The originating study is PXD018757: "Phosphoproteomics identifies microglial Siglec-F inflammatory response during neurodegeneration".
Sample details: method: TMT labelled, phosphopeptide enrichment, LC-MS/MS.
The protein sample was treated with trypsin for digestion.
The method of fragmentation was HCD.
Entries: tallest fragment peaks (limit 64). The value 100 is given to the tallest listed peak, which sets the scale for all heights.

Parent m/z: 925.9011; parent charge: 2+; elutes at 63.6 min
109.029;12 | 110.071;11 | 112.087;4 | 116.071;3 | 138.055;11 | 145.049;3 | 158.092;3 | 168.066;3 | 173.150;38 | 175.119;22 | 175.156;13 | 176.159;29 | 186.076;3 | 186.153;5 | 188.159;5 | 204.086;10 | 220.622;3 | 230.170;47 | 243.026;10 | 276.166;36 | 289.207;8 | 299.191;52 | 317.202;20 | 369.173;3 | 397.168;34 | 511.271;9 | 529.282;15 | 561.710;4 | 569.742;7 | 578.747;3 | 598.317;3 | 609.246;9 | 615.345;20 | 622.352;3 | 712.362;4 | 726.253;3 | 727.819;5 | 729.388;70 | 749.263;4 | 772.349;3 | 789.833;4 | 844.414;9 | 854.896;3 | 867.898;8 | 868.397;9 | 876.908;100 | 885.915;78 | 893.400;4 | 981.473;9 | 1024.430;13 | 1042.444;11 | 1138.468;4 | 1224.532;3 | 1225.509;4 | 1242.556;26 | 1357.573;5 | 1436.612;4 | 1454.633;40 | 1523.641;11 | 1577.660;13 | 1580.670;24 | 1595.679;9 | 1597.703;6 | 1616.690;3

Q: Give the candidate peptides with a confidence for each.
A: [TMT6plex]-S[Phospho]PDC[Carbamidomethyl]THDNPLETR
Certainty: 99%

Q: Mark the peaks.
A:
mz,ion
175.119,y1 +R
276.166,y2 +T
615.345,y5 +PLE
729.388,y6 +N
844.414,y7 +D
981.473,y8 +H
1242.556,y10 +C[Carbamidomethyl]T
1357.573,y11 +D
1454.633,y12 +P
727.819,y12^2
397.168,b1 +[TMT6plex]-S[Phospho]
609.246,b3 +PD
561.710,b7^2
158.092,y1-NH3
598.317,y5-NH3
712.362,y6-NH3
1224.532,y10-H2O
1436.612,y12-H2O
511.271,b3-H3PO4
772.349,b5-H3PO4
1024.430,b7-H3PO4
1138.468,b8-H3PO4
569.742,b8-H3PO4^2
369.173,a1
876.908,p-H3PO4^2
726.253,int(PDC[Carbamidomethyl]THD)
110.071,imm H
112.087,imm R-NH3
230.170,whole tag